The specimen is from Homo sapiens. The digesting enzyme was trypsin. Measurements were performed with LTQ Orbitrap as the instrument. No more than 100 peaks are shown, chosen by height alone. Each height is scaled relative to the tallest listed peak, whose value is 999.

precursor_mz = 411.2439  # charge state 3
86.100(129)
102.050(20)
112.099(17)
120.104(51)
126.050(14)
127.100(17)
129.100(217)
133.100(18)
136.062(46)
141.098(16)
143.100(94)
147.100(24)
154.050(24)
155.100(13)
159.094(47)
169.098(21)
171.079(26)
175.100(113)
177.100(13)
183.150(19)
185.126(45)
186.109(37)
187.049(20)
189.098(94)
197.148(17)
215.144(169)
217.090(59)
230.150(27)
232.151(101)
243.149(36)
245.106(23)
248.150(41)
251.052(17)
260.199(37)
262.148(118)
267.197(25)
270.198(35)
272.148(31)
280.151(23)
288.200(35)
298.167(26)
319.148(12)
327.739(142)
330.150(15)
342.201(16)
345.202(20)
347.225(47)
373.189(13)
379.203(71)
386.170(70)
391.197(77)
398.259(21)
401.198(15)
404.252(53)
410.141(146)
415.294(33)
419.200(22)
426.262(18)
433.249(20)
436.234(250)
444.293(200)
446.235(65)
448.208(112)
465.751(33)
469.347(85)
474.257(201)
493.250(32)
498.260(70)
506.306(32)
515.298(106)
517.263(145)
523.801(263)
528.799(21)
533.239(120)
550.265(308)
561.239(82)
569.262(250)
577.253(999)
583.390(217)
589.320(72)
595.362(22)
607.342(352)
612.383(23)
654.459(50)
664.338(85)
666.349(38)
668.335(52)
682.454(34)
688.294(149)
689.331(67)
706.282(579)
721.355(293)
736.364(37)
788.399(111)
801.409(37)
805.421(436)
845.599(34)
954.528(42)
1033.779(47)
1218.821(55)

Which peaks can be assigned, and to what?
379.20 -> y3 | 436.23 -> y4 | 550.27 -> y5 | 805.42 -> y8 | 523.80 -> y10++ | 143.10 -> b3++ | 583.39 -> b6 | 682.45 -> b7 | 419.20 -> y4-NH3 | 533.24 -> y5-NH3 | 689.33 -> y7-NH3 | 788.40 -> y8-NH3 | 465.75 -> y9-NH3++ | 515.30 -> y10-NH3++ | 169.10 -> b2-NH3 | 654.46 -> a7 | 469.35 -> int KVK(+14.02)V

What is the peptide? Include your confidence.
* GKVK(+14.02)VGVNGFGR	highly likely

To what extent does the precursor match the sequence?
Theoretical m/z = 411.2472, thus error = -8.0 ppm.

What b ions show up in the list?
b3, b6 and b7.